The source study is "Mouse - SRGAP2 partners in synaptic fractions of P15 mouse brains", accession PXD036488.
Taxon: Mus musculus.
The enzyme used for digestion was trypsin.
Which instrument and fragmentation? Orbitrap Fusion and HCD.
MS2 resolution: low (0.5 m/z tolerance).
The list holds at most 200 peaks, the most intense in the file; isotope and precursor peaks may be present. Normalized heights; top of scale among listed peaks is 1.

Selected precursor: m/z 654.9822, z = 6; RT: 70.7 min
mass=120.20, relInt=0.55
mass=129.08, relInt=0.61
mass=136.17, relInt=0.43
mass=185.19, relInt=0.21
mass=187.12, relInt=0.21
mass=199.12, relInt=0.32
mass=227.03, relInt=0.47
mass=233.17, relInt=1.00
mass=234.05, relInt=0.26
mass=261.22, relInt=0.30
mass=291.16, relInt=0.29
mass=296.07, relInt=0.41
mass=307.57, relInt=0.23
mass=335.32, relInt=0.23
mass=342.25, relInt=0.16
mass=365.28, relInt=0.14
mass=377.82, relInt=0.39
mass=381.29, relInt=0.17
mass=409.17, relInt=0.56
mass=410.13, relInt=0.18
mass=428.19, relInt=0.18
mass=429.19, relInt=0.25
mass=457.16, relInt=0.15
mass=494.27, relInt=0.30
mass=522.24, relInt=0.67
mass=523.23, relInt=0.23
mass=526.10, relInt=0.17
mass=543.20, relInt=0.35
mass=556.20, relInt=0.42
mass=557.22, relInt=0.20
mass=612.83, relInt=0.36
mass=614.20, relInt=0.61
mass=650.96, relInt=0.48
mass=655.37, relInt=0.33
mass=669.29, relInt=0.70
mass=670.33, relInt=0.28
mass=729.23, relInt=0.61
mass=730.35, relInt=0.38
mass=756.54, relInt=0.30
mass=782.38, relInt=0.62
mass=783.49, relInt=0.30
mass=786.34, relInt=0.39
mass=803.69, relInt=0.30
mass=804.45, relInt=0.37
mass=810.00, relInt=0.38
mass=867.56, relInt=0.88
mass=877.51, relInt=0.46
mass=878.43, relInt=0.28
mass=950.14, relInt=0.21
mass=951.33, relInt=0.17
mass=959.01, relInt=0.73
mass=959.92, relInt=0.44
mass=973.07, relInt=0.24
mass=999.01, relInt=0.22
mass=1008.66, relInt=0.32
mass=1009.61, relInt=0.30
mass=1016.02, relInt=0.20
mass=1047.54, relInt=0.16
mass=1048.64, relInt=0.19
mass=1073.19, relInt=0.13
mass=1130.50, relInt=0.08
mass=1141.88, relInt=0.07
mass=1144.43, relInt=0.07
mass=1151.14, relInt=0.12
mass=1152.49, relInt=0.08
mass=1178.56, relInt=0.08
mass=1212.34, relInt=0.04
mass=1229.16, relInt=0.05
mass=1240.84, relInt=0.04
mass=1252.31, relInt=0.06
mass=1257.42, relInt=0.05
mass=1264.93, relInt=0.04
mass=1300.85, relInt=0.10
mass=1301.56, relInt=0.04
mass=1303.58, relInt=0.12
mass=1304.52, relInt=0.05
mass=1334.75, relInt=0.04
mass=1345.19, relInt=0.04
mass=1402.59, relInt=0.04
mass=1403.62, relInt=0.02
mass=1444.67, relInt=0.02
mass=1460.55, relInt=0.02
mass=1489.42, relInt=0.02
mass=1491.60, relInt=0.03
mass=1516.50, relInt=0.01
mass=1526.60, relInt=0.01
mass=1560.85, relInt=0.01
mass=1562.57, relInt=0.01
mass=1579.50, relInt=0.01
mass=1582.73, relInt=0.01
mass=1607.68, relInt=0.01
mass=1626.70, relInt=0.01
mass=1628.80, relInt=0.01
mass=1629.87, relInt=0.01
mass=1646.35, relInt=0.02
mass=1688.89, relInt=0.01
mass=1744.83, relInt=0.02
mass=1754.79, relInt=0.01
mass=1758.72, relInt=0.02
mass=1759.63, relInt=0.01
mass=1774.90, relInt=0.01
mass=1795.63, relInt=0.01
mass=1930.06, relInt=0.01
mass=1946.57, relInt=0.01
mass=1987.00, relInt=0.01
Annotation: 233.17 [a2], 867.56 [y22^3], 959.01 [y16^2], 669.29 [b6], 782.38 [b7], 729.23 [y7], 129.08 [y1-H2O], 614.20 [y6], 120.20 [imm(F)], 877.51 [y15^2], 136.17 [imm(Y)], 556.20 [b5], 1008.66 [y17^2], 261.22 [b2], 783.49 [b7 M+1], 803.69 [y14^2], 291.16 [y3], 670.33 [b6 M+1], 973.07 [y25^3], 307.57 [y6^2], 335.32 [b6^2], 187.12 [y2-NH3], 557.22 [y5], 1016.02 [y26^3], 428.19 [y4], 457.16 [y9^2], 365.28 [y7^2], 1300.85 [y22^2], 1130.50 [y19^2], 1178.56 [y20-H2O^2], 1252.31 [y21^2], 1240.84 [b32^3]
Sequences that fit:
- FISAHLIPESDNPEDDKVYFFFRENAIDGEHSGK as its M+1 isotope (85%)
Mods: none | Molecular formula: C177H255N45O57 | Theoretical neutral mass: 3922.8438 Da | Explained intensity: 50% | Backbone bonds with an ion: 20 of 33 | From protein: Semaphorin-3A (Sema3a, O08665) | Protein positions: 226-259 | Protein's organism: Mus musculus | Residues the ladder does not order: F1-I2, S3-H5, S10-N12, E14-D15, D16-K17, F21-N25, A26-I27, G33-K34